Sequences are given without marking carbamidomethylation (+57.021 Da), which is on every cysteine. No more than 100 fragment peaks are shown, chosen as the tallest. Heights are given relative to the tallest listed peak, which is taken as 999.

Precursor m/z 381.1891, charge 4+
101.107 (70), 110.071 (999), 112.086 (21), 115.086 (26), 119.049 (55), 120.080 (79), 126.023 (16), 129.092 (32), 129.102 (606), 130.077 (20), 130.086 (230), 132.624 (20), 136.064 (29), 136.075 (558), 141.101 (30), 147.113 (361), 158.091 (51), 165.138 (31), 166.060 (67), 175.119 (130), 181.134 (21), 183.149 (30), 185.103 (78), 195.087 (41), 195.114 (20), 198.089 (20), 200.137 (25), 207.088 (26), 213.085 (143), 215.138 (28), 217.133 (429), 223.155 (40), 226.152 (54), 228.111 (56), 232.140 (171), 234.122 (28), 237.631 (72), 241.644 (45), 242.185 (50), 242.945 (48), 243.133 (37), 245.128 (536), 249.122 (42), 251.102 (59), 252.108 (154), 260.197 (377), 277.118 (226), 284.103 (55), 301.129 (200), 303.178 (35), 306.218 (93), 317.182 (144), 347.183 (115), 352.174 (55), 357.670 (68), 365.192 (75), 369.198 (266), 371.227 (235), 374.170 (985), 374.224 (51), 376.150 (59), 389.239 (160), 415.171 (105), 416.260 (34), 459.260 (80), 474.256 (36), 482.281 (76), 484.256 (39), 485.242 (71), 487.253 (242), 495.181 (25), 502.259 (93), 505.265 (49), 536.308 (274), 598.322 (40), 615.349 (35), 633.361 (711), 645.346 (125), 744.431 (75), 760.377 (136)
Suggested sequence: YHNLHPDYIHGR
Conf.: very strong, 99%
Modifications: none | Formula: C69H96N22O18 | Theoretical neutral mass: 1520.7273 Da | Cleavages seen: 8 of 11 | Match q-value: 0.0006 | Observed mass: 1520.727 Da
Ion assignments:
175.119: y1+
232.140: y2+
369.198: y3+
185.103: y3++
482.281: y4+
241.644: y4++
645.346: y5+
760.377: y6+
301.129: b2+
415.171: b3+
158.091: y1-NH3+
352.174: y3-NH3+
365.192: int. HNL
376.150: int. PDY
110.071: imm(H)
112.086: imm(R-NH3)
136.075: imm(Y)

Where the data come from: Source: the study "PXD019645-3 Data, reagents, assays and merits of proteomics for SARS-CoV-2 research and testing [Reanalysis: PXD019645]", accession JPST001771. The study provides deep proteomes of cell line models used in SARS-CoV-2 research (Calu-3, Caco-2, ACE2-transfected A549, Vero E6) and follows proteome changes upon SARS-CoV-2 infection of Vero E6 cells. It also builds spectral libraries for DIA and PRM assays of viral proteins. Sample details: material: cells. Enzyme: trypsin. Instrument | Orbitrap Fusion Lumos.